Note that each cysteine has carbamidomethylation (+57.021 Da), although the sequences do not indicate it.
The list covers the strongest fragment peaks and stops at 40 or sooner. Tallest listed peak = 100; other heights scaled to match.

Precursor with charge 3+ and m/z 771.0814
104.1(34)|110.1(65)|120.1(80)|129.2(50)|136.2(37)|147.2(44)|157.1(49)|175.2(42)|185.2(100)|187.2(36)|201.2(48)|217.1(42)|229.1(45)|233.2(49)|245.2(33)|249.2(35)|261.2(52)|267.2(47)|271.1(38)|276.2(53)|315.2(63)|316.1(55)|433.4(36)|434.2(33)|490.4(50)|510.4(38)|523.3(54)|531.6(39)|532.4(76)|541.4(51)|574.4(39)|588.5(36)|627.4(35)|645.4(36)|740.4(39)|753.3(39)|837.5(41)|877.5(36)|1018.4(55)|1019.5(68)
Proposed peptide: IAMIFQEPMVSLNPLHTLEK (90%)
PTMs: none; Formula: C105H171N25O29S2; Precursor error: +4.7 ppm; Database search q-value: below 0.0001; Measured neutral mass: 2310.222 Da; Order not fixed by the main ion series: I1-A2, M3-N13, T17-L18
Marked peaks: 104.1 [imm M]; 110.1 [imm H]; 120.1 [imm F]; 129.2 [y1-H2O]; 147.2 [y1]; 157.1 [a2]; 185.2 [b2]; 276.2 [y2]; 490.4 [y4]; 627.4 [y5]; 740.4 [y6]; 837.5 [y7]; 1018.4 [b18(2+)]

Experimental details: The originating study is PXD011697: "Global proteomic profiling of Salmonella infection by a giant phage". Sample organism: Salmonella phage SPN3US. Proteins were cut into peptides with trypsin. Instrument for these spectra: Orbitrap Fusion Lumos. MS2 resolution: low (0.5 m/z tolerance).